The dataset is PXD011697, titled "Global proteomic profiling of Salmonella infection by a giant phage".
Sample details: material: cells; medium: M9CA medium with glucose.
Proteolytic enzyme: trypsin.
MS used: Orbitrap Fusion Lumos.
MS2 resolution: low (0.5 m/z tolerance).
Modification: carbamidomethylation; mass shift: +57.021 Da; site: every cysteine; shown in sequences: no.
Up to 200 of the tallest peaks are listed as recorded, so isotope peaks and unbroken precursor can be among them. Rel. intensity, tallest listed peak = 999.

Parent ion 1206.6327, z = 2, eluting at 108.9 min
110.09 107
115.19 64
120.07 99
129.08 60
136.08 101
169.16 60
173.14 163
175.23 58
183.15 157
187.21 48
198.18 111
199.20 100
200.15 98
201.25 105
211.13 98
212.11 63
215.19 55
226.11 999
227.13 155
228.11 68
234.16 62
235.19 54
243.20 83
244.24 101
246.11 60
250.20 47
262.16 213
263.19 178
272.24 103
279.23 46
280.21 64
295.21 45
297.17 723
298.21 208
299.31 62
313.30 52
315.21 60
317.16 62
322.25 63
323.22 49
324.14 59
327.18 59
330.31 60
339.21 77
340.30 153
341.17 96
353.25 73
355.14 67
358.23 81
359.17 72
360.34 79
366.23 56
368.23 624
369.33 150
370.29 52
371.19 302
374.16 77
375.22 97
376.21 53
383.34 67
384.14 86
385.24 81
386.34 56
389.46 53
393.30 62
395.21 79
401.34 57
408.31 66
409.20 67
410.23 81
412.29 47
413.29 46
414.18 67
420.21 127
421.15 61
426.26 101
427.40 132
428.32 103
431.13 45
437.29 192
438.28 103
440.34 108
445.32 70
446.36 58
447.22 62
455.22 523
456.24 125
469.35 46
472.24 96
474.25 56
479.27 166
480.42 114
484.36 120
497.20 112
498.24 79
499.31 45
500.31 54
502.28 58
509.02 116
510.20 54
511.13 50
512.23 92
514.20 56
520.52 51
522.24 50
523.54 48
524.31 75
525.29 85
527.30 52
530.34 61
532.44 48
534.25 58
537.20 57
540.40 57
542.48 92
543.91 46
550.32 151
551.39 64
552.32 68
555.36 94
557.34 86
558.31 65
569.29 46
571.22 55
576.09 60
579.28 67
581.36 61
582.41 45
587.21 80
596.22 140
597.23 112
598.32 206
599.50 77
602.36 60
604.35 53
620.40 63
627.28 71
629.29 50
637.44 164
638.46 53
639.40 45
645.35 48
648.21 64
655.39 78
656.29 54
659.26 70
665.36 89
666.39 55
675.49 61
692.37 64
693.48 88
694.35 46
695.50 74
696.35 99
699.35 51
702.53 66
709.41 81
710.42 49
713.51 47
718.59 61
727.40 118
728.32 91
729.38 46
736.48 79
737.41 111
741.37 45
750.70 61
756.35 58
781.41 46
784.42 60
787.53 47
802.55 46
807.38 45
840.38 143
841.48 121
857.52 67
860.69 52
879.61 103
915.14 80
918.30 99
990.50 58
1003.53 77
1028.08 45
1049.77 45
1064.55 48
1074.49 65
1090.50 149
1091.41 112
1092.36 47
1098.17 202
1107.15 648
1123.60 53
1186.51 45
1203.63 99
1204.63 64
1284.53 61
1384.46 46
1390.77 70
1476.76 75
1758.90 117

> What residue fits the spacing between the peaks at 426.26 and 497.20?
Observed difference: 70.94. Matching residue: alanine (A). Residue mass: 71.04.

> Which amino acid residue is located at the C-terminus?
Lysine, i.e. K.

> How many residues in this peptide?
22 residues in total.

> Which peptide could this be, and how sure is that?
SIPQAASPLASWLSYLENLHSK (confidence 0.99)

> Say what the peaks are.
234.16 -> y2, 371.19 -> y3, 484.36 -> y4, 598.32 -> y5, 727.40 -> y6, 840.38 -> y7, 1003.53 -> y8, 1090.50 -> y9, 1203.63 -> y10, 1476.76 -> y12, 879.61 -> y15(2+), 201.25 -> b2, 426.26 -> b4, 497.20 -> b5, 655.39 -> b7, 129.08 -> y1-18, 709.41 -> y6-18, 183.15 -> b2-18, 280.21 -> b3-18, 409.20 -> b4-17, 479.27 -> b5-18, 550.32 -> b6-18, 173.14 -> a2, 469.35 -> a5, 540.40 -> a6, 627.28 -> a7, 110.09 -> H immonium, 136.08 -> Y immonium, 599.50 -> y5+i, 1091.41 -> y9+i, 1204.63 -> y10+i

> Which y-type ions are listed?
y2, y3, y4, y5, y6, y7, y8, y9, y10, y12 and y15.

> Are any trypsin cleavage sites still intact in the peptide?
Zero missed sites.